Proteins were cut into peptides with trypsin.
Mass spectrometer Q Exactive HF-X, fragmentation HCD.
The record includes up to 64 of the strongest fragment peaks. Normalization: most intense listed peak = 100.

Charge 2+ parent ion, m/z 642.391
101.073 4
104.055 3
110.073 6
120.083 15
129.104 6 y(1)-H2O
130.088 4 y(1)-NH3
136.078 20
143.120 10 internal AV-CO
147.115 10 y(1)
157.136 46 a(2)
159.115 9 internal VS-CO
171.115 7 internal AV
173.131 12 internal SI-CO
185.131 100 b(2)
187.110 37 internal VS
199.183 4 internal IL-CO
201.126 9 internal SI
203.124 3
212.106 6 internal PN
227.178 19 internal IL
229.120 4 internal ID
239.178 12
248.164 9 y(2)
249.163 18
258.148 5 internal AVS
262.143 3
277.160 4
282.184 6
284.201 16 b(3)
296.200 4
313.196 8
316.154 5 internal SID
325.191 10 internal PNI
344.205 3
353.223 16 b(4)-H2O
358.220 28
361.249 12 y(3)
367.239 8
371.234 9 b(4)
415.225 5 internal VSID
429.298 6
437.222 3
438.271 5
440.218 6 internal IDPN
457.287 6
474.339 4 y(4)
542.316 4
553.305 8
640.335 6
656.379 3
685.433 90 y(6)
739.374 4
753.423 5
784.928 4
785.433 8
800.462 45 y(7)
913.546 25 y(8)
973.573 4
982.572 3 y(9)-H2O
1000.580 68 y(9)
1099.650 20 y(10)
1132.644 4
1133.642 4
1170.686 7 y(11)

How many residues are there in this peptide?
The peptide is 12 residues long.

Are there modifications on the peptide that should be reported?
Modifications to report: none.

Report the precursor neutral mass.
1282.767 Da = 2 × (m/z − 1.00728).

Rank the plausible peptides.
LAVSIDPNILTK
P(correct): 99%

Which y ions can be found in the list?
y1, y2, y3, y4, y6, y7, y8, y9, y10 and y11.

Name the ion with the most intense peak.
Peak at m/z 185.131, assigned b(2): the first 2 residues (LA), charge 1+.

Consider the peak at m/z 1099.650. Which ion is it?
m/z 1099.650 is due to y(10), that is, the last 10 residues (VSIDPNILTK), charge 1+.

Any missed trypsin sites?
No missed cleavages.